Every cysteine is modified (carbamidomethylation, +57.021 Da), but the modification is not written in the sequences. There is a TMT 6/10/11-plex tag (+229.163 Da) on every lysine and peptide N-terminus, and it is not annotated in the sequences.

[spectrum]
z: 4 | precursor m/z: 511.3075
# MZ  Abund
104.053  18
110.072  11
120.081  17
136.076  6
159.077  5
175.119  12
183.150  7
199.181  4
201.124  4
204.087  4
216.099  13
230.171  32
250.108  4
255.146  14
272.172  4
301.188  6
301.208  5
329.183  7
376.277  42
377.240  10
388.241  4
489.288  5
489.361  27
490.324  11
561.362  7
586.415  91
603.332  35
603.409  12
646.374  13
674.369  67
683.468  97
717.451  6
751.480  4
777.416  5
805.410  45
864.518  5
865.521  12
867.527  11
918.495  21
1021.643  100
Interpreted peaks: 376.277 y1; 489.361 y2; 586.415 y3; 683.468 y4; 301.208 b1; 388.241 b2; 489.288 b3; 603.332 b4; 674.369 b5; 805.410 b6; 918.495 b7; 646.374 a5; 777.416 a6; 159.077 int(SA); 201.124 int(IS); 216.099 int(TN); 329.183 int(ISAG); 104.053 imm M; 230.171 tag ion
Rank 1: ASTNAMLISAGLPPLK, 0.99
Mods: only the fixed ones | Formula: C86[13C]8H162N20[15N]2O25S | Mass error: -0.1 ppm | Intensity explained: 67% | Protein match: ATP-dependent RNA helicase DHX15 (DHX15, O43143) | Residues: 63-78 | Protein's organism: Homo sapiens | Measured neutral mass: 2041.201 Da | Order not fixed by the main ion series: I8-L12

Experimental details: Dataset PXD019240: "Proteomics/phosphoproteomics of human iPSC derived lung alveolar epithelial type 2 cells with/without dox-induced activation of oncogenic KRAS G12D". Derived from Homo sapiens. Recorded for this sample: strain: iPSC line with NKX2-1 GFP and SFTPC tdTomato reporters; material: iPSC-derived alveolar epithelial type 2 cells; genotype: doxycycline-inducible KRAS G12D in AAVS1; extract: whole proteome; tmt mix: doxycycline vs vehicle. The proteins had been digested by trypsin. Acquisition instrument: Q Exactive HF-X. Fragment m/z values are singly charged equivalents where a charge could be assigned, and as recorded otherwise.